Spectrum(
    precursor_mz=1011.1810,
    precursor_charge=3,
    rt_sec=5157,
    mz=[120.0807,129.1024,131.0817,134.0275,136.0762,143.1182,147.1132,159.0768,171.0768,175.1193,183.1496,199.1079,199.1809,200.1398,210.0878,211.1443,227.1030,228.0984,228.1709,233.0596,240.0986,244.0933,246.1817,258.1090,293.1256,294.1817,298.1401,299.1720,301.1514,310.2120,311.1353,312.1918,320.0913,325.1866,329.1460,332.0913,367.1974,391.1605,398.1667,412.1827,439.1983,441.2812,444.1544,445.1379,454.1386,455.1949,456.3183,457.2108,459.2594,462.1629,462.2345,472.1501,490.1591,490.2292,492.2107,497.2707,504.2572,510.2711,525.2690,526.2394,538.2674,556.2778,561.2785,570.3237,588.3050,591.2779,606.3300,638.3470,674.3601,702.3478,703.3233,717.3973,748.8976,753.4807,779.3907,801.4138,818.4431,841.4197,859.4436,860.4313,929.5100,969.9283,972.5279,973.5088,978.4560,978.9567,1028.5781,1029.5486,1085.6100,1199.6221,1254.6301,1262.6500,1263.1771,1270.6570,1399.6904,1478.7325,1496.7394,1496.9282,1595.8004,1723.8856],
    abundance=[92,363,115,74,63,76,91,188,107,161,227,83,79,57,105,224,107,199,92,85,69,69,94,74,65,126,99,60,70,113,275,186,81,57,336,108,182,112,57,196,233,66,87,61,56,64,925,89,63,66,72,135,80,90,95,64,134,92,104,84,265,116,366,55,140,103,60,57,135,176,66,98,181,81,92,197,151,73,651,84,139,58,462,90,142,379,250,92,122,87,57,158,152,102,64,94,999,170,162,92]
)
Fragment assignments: 120.08 immonium F; 129.10 y1-H2O; 131.08 a2; 136.08 immonium Y; 147.11 y1; 159.08 b2; 228.10 b3-H2O; 294.18 internal PLT-H2O; 298.14 internal PEA; 299.17 internal ANI; 312.19 internal PLT; 329.15 b4-H2O; 367.20 y3; 412.18 internal PEAN; 459.26 internal PLTF; 504.26 y4; 525.27 internal PEANI; 561.28 y5; 588.31 internal PLTFE; 638.35 internal PEANIL; 674.36 y6; 748.90 y14++; 859.44 y8; 972.53 y9; 1085.61 y10; 1263.18 y23++
Ranking:
- ASSTC[Carbamidomethyl]PLTFEN[Deamidated]VKVPEANILGQIGHGYK (probable, 85%)
- another sequence or form (outside chance, 15%)
Molecular formula: C134H211N35O43S | Monoisotopic mass: 3030.5121 Da | Precursor error: +3.0 ppm | Bonds covered: 11 of 27 | Neutral mass: 3030.521 Da | Residues the ladder does not order: A1-S2, S3-C5, P6-V14, P15-N18, G21-Q22, G26-Y27

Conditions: Derived from Homo sapiens. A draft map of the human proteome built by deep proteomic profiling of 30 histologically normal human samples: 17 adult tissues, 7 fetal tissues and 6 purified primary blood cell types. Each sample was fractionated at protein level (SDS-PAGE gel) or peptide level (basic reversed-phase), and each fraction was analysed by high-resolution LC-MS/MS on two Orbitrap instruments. The sample: clinical group: histologically normal; time: fetal; material: liver; extract: basic reversed-phase peptide fractionation; method: basic reversed-phase fractionation, LTQ Orbitrap Elite; fraction: 19. The peptides result from digestion with trypsin. The method of fragmentation was HCD.